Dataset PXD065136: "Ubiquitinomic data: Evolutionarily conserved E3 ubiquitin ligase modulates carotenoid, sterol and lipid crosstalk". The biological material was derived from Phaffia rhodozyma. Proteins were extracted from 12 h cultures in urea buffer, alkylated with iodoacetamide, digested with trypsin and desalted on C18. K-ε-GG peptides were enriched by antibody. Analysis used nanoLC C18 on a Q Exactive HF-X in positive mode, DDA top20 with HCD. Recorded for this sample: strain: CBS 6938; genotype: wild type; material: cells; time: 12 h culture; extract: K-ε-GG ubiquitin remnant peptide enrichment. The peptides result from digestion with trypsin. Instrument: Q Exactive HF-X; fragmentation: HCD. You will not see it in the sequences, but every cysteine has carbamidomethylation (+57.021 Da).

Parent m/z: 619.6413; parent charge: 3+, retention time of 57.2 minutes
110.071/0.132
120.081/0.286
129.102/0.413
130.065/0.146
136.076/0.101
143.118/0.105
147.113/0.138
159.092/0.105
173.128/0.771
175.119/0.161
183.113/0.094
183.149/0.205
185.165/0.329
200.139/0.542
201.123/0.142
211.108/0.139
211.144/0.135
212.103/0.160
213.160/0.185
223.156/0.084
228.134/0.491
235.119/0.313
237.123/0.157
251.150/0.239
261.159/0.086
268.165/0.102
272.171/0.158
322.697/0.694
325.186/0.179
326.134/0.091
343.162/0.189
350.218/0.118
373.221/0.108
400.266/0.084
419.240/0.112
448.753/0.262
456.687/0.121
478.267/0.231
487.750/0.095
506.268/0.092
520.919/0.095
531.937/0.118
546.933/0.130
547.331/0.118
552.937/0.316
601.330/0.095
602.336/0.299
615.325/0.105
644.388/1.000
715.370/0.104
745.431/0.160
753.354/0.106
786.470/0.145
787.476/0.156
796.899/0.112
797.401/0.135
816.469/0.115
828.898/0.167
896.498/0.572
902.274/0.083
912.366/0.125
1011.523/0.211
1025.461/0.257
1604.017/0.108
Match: SIPHM[Oxidation]GWSEATPFKPR
Estimated probability: 0.98
Theoretical neutral mass: 1855.9039 Da
Bond coverage: 8 of 15
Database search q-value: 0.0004
Fragment matches: 175.119 (y1); 272.171 (y2); 400.266 (y3); 547.331 (y4); 644.388 (y5); 322.697 (y5 2+); 745.431 (y6); 373.221 (y6 2+); 816.469 (y7); 828.898 (y14 2+); 552.937 (y14 3+); 201.123 (b2); 796.899 (y14-CH4SO 2+); 183.113 (b2-H2O); 173.128 (a2); 110.071 (imm. H); 120.081 (imm. F); 159.092 (imm. W); 797.401 (y14-CH4SO 2+ M+1)